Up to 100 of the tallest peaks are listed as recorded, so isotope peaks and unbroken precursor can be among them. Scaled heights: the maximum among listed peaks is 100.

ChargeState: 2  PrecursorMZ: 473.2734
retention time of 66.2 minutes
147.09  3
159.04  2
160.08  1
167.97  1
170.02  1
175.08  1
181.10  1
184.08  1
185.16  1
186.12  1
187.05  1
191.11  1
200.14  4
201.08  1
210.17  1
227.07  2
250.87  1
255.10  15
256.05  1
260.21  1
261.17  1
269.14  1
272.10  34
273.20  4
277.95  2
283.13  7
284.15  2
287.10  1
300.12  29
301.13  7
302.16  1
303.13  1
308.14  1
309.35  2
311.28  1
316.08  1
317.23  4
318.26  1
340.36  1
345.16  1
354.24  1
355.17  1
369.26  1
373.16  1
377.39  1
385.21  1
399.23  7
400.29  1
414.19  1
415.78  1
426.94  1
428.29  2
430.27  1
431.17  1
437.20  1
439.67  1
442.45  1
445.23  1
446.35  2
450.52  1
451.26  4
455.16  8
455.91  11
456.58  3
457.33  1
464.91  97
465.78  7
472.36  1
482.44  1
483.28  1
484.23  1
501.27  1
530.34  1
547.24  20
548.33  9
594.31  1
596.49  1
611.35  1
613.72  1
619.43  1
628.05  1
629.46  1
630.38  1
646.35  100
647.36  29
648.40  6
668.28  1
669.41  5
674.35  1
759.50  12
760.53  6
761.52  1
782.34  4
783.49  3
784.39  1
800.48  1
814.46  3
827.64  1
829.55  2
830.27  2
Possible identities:
1. WLVTQ[+0.9840]GLK (95%)
Modifications: deamidation on Q5
Chemical formula: C45H72N10O12
Calculated monoisotopic mass: 944.5331 Da
Precursor mass error: -0.9 ppm
Explained intensity: 54%
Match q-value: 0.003
Precursor neutral mass: 944.532 Da
What each peak is:
m/z 147.09: y1
m/z 272.10: a2
m/z 283.13: b2-NH3
m/z 300.12: b2
m/z 317.23: y3
m/z 399.23: b3
m/z 400.29: b3 13C
m/z 547.24: y5
m/z 548.33: y5 13C
m/z 646.35: y6
m/z 647.36: y6 13C
m/z 669.41: b6-NH3
m/z 759.50: y7
m/z 760.53: y7 13C
m/z 782.34: b7-NH3
m/z 783.49: b7-NH3 13C

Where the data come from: Digestion protease: trypsin. MS/MS fragmentation: CID. MS2 resolution: low (0.5 m/z tolerance).